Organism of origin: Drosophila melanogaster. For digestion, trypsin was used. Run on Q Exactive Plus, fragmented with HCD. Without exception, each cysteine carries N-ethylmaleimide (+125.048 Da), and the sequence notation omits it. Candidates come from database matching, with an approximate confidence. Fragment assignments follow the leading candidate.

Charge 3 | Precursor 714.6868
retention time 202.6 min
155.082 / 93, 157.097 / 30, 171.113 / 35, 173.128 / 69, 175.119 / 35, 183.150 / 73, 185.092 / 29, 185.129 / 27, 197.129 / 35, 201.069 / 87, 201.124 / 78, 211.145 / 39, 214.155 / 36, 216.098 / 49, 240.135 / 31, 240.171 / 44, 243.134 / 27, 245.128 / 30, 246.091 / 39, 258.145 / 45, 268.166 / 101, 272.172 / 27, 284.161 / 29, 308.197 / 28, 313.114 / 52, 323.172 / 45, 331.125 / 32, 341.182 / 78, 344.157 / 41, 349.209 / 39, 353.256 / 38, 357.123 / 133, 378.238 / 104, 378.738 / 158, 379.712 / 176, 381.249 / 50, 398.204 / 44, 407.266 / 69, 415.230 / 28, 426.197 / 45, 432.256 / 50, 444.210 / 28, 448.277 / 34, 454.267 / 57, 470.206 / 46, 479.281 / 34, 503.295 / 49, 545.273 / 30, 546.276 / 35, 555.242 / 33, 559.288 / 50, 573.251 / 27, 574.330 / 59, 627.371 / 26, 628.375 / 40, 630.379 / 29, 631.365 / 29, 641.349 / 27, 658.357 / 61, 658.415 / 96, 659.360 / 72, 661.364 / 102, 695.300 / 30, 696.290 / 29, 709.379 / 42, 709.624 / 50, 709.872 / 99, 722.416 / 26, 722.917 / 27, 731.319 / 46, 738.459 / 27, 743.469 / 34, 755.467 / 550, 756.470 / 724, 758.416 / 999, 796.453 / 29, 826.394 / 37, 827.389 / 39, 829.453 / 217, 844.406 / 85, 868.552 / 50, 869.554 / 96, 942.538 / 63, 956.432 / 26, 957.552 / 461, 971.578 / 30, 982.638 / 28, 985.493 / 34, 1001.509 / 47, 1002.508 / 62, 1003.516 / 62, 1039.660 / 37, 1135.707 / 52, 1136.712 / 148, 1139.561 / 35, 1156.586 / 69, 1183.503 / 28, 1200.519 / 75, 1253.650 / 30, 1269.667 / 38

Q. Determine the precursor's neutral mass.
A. Multiplying (m/z − 1.00728) by 3 gives a neutral mass of 2141.039 Da.

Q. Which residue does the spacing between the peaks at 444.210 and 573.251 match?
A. The residue mass of glutamate (E) is 129.043, which matches the gap of 129.041.

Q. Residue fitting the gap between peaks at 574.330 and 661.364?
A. That is a gap of 87.034, so it matches serine (S) (residue mass 87.032).

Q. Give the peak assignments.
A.
  175.12 y1 +R
  432.26 y4 +VAS
  503.30 y5 +A
  574.33 y6 +A
  661.36 y7 +S
  758.42 y8 +P
  379.71 y8++
  829.45 y9 +A
  415.23 y9++
  942.54 y10 +L
  331.13 b3 +ESN
  444.21 b4 +L
  573.25 b5 +E
  731.32 b7 +SA
  844.41 b8 +I
  1200.52 b10 +CQ
  313.11 b3-H2O
  426.20 b4-H2O
  555.24 b5-H2O
  826.39 b8-H2O
  1183.50 b10-NH3
  240.14 internal VAS-H2O
  258.15 internal VAS
  470.21 internal ICQ

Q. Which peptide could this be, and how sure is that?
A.
1. ESNLESAICQLAPSAAVASR (99%)

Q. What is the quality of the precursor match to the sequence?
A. We calculate m/z 714.6880, so the error is -1.7 ppm.